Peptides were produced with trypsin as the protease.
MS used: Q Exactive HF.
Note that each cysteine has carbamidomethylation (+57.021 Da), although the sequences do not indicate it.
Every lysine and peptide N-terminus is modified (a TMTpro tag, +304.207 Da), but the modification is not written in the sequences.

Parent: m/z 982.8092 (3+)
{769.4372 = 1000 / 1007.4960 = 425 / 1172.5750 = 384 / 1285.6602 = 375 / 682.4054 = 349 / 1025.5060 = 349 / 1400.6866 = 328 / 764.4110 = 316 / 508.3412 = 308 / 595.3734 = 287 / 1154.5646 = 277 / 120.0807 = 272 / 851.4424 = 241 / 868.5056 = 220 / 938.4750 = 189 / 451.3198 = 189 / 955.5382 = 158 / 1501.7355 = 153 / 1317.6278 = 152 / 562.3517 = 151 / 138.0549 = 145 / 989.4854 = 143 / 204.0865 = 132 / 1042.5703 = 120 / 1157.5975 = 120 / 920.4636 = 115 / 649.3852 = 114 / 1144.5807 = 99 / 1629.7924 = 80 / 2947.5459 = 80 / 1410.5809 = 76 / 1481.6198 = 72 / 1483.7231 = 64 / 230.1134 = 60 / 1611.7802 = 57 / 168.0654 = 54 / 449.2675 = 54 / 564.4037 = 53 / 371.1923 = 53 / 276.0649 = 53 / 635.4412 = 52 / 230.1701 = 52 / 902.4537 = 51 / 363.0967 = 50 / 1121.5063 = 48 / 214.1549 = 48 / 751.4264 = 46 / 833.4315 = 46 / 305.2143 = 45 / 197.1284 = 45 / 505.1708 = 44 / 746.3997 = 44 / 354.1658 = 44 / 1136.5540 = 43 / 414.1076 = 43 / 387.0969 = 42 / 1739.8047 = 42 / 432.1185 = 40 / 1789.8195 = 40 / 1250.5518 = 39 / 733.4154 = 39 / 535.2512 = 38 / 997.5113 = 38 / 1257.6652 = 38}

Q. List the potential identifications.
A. GSLSDSSSFLDTQCDSSVSSSGK - very high, 99%

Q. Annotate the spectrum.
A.
120.08	immonium F
230.11	TQ internal
276.06	CD internal
305.21	intact tag
363.10	CDS internal
449.27	b2
451.32	y1
505.17	DTQC internal
508.34	y2
562.35	b3
595.37	y3
649.39	b4
682.41	y4
746.40	b5-H2O
751.43	y5-H2O
764.41	b5
769.44	y5
833.43	b6-H2O
851.44	b6
868.51	y6
920.46	b7-H2O
938.48	b7
955.54	y7
997.51	a8
1007.50	b8-H2O
1025.51	b8
1042.57	y8
1144.58	a9
1154.56	b9-H2O
1157.60	y9
1172.58	b9
1257.67	a10
1285.66	b10
1317.63	y10
1400.69	b11
1483.72	b12-H2O
1501.74	b12
1611.78	b13-H2O
1629.79	b13
1789.82	b14

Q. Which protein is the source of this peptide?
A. Kirre like nephrin family adhesion molecule 3 (Kirrel3, A0A8I5ZQV3), residues 739 to 761.

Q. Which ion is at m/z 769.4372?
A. m/z 769.4372, ion y5, the last 5 residues (SSSGK), charge 1+.

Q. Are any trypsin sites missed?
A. Missed cleavages: none.

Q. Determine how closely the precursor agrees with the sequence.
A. The expected m/z is 982.8092, making the error 0.0 ppm.